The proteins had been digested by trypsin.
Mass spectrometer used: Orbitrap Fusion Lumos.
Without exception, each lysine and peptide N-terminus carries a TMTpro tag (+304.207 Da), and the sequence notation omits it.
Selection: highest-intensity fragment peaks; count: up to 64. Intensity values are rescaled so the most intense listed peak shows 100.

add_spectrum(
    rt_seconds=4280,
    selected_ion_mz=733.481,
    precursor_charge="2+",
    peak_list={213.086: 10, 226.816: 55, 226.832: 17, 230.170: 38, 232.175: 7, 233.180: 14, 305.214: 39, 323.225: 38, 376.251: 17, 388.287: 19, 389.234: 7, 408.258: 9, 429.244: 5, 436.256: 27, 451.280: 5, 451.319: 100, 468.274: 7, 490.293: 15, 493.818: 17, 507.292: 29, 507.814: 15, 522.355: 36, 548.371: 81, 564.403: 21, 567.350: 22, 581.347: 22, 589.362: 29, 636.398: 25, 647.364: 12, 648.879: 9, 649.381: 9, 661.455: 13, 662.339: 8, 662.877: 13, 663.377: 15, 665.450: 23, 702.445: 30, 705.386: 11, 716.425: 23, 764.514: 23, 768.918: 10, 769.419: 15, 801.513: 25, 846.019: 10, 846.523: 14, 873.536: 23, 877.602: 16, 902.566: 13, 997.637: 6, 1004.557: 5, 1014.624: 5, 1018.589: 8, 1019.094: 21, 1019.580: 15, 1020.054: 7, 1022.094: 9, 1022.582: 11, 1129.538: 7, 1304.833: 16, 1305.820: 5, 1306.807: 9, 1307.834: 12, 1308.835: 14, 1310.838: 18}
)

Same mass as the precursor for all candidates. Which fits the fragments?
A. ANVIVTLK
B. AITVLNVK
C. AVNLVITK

Choose A, ANVIVTLK.

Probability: 0.99
Annotation: 451.319 (y1) | 564.403 (y2) | 665.450 (y3) | 764.514 (y4) | 877.602 (y5) | 376.251 (b1) | 490.293 (b2) | 589.362 (b3) | 702.445 (b4) | 801.513 (b5) | 902.566 (b6) | 997.637 (b7-H2O) | 305.214 (cleaved tag)